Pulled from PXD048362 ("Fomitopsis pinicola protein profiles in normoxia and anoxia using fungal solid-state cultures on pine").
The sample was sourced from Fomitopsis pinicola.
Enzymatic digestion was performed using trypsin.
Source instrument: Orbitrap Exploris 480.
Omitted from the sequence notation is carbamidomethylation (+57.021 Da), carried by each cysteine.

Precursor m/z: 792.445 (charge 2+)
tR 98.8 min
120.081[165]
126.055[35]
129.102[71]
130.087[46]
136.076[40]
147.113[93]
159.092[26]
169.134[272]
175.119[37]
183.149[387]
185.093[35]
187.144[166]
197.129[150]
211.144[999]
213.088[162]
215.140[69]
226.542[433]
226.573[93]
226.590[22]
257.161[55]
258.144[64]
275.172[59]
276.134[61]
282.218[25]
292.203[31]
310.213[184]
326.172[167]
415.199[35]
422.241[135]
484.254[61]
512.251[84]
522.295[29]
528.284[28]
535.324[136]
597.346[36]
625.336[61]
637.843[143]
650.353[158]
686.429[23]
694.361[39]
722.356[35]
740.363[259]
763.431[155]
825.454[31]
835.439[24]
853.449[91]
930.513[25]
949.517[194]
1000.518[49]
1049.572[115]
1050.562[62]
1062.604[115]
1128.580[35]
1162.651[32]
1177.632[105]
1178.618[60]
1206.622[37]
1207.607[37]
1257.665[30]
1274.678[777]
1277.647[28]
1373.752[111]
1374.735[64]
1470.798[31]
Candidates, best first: {"LPVPDLWLDIFQK": 0.99}
Calculated monoisotopic mass: 1582.8759 Da | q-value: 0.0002 | Measured neutral mass: 1582.875 Da | Residues whose order the peaks leave open: none
Fragment ions:
  147.113 y1
  275.172 y2
  422.241 y3
  535.324 y4
  650.353 y5
  763.431 y6
  949.517 y7
  1062.604 y8
  1177.632 y9
  1274.678 y10
  637.843 y10(2+)
  1373.752 y11
  1470.798 y12
  211.144 b2
  310.213 b3
  522.295 b5
  1049.572 b9
  1162.651 b10
  129.102 y1-H2O
  130.087 y1-NH3
  257.161 y2-H2O
  258.144 y2-NH3
  1257.665 y10-NH3
  292.203 b3-H2O
  183.149 a2
  282.218 a3
  169.134 int PV-CO
  185.093 int PD-CO
  197.129 int PV
  213.088 int PD
  276.134 int FQ
  326.172 int PDL
  415.199 int DLW
  512.251 int PDLW
  528.284 int DLWL
  625.336 int PDLWL
  740.363 int PDLWLD
  120.081 immonium F
  159.092 immonium W